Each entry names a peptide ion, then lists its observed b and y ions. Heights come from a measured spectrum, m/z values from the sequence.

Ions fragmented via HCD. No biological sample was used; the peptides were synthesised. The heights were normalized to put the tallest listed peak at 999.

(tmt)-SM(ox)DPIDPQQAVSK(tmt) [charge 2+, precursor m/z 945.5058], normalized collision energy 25
317.20=20 <b1>
376.28=60 <y1>
463.31=120 <y2>
464.24=20 <b2>
562.38=40 <y3>
579.26=599 <b3>
633.41=40 <y4>
761.47=40 <y5>
789.40=60 <b5>
904.43=799 <b6>
986.58=999 <y7>
1101.61=60 <y8>
1311.75=460 <y10>
1427.70=40 <b11>

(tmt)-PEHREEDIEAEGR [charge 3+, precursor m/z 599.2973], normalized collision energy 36
175.12=340 <y1>
232.14=569 <y2>
375.22=100 <b4++>
432.22=280 <y4>
456.27=370 <b2>
504.26=170 <b6++>
561.26=110 <y5>
561.77=999 <b7++>
602.28=80 <y10++>
670.81=559 <y11++>
674.35=619 <y6>
682.84=410 <b9++>
718.35=210 <b10++>
782.88=320 <b11++>
789.37=170 <y7>
811.39=130 <b12++>
918.42=80 <y8>
1047.46=170 <y9>

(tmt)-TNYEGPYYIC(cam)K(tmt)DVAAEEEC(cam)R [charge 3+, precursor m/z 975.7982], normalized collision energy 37
175.12=589 <y1>
331.22=430 <b1>
335.15=929 <y2>
445.26=500 <b2>
464.19=300 <y3>
593.23=430 <y4>
608.32=390 <b3>
722.28=200 <y5>
737.37=779 <b4>
793.31=260 <y6>
794.39=669 <b5>
798.37=270 <y11++>
854.91=160 <y12++>
864.35=410 <y7>
963.42=999 <y8>
981.99=529 <b12++>
1054.50=370 <b7>
1066.50=150 <y15++>
1067.04=260 <b14++>
1078.45=220 <y9>
1095.01=190 <y16++>
1217.57=140 <b8>
1298.09=200 <y19++>

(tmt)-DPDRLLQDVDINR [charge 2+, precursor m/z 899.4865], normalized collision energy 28
175.12=50 <y1>
345.20=60 <b1>
402.25=190 <y3>
557.28=50 <b3>
616.34=130 <y5>
621.35=100 <y10++>
698.87=10 <b10++>
713.38=20 <b4>
727.39=999 <y12++>
1085.59=10 <y9>
1182.63=60 <b8>
1241.70=10 <y10>
1396.73=40 <b10>

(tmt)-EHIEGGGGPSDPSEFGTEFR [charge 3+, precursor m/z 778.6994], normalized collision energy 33
175.12=70 <y1>
248.64=40 <b2++>
305.18=50 <b3++>
322.19=190 <y2>
359.21=100 <b1>
369.70=160 <b4++>
398.21=90 <b5++>
426.72=140 <b6++>
451.23=40 <y3>
455.24=280 <b7++>
483.75=509 <b8++>
496.27=559 <b2>
532.27=50 <b9++>
535.25=240 <y9++>
552.28=40 <y4>
575.79=60 <b10++>
592.76=10 <y10++>
609.30=140 <y5>
609.36=170 <b3>
633.30=509 <b11++>
684.81=100 <y12++>
713.32=10 <y13++>
725.34=10 <b13++>
738.40=260 <b4>
756.37=360 <y6>
770.34=10 <y15++>
789.87=20 <b14++>
795.42=100 <b5>
852.44=130 <b6>
885.41=160 <y7>
909.46=200 <b7>
966.48=370 <b8>
972.44=240 <y8>
1069.49=999 <y9>
1150.57=20 <b10>
1184.52=100 <y10>
1265.60=150 <b11>
1271.55=70 <y11>
1368.61=40 <y12>
1425.63=10 <y13>
1596.69=20 <y16>

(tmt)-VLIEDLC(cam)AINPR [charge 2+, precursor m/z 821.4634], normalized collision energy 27
175.12=40 <y1>
272.17=340 <y2>
329.24=999 <b1>
386.21=190 <y3>
442.32=579 <b2>
499.30=50 <y4>
555.41=380 <b3>
570.34=80 <y5>
684.45=220 <b4>
730.37=100 <y6>
799.48=859 <b5>
843.45=769 <y7>
912.56=90 <b6>
958.48=150 <y8>
1087.52=180 <y9>
1143.63=70 <b8>
1200.60=140 <y10>
1256.71=90 <b9>
1313.69=280 <y11>
1370.76=90 <b10>

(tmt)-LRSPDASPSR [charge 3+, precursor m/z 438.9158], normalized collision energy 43
175.12=829 <y1>
180.11=80 <y3++>
250.18=480 <b2++>
262.15=110 <y2>
293.70=80 <b3++>
342.22=50 <b4++>
343.25=220 <b1>
359.20=490 <y3>
365.18=50 <y7++>
399.74=999 <b5++>
435.26=220 <b6++>
446.24=350 <y4>
478.77=340 <b7++>
517.27=959 <y5>
570.81=100 <b9++>
632.30=300 <y6>
729.35=190 <y7>
798.47=50 <b5>
816.38=90 <y8>